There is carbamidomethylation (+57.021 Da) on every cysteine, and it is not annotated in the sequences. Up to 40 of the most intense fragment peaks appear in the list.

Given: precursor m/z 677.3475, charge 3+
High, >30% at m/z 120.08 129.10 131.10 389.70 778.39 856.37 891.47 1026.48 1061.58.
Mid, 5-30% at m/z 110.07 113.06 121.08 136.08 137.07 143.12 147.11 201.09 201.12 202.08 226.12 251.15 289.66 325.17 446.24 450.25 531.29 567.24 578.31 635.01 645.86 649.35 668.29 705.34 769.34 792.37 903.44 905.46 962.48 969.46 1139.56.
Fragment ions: 147.11 is y1, 567.24 is y5, 668.29 is y6, 769.34 is y7, 856.37 is y8, 969.46 is y9, 1026.48 is y10, 1139.56 is y11, 450.25 is b5, 578.31 is b6, 289.66 is b6++, 649.35 is b7, 325.17 is b7++, 778.39 is b8, 389.70 is b8++, 891.47 is b9, 446.24 is b9++, 1061.58 is b11, 531.29 is b11++, 129.10 is y1-H2O, 705.34 is y7-CH4SO, 792.37 is y8-CH4SO, 905.46 is y9-CH4SO, 962.48 is y10-CH4SO, 201.09 is internal AE, 201.12 is internal IS, 110.07 is immonium H
Candidate: HAAAVQAELLGISTTGEM(ox)SK
How sure: 99%
Lower-ranked matches: none
Modified residues: oxidation on M18; Elemental formula: C85H144N24O31S; Calculated mass: 2029.0150 Da; Mass error: +2.8 ppm; Observed mass: 2029.021 Da; Residues whose order the peaks leave open: H1-V5, G16-S19

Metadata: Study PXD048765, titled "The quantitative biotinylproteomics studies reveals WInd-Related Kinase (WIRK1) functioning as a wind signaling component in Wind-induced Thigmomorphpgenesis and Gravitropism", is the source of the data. Source species: Arabidopsis thaliana. Experimental condition: material: aerial parts; treatment: wind 4 m/s for 5 min; genotype: MKK2-TurboID transgenic. The experiment used Orbitrap Fusion Lumos as its mass spectrometer.